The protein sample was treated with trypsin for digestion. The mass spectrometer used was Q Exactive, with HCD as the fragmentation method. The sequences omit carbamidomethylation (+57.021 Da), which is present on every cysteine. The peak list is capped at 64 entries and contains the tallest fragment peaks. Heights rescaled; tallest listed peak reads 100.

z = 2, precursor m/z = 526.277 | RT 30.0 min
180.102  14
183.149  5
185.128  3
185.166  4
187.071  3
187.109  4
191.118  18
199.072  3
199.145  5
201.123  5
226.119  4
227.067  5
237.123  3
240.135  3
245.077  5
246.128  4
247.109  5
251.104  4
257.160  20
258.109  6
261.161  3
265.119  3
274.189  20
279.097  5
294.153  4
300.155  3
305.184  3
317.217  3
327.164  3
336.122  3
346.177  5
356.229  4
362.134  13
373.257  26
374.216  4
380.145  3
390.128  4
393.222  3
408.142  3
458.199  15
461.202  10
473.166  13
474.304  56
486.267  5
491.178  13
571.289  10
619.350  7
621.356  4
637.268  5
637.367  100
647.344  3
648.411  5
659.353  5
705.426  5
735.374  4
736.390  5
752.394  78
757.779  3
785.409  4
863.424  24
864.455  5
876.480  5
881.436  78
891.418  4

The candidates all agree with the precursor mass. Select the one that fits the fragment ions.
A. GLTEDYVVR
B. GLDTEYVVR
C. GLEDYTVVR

Chosen: C (GLEDYTVVR).

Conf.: 0.99
Marked peaks: 274.19 (y2+), 373.26 (y3+), 474.30 (y4+), 637.37 (y5+), 752.39 (y6+), 881.44 (y7+), 300.16 (b3+), 257.16 (y2-NH3+), 356.23 (y3-NH3+), 735.37 (y6-NH3+), 863.42 (y7-H2O+), 199.15 (int VV), 201.12 (int TV), 227.07 (int ED-H2O), 237.12 (int YT-CO), 245.08 (int ED), 247.11 (int YT-H2O), 251.10 (int DY-CO), 265.12 (int YT), 279.10 (int DY), 362.13 (int DYT-H2O), 380.15 (int DYT), 390.13 (int EDY-H2O), 408.14 (int EDY)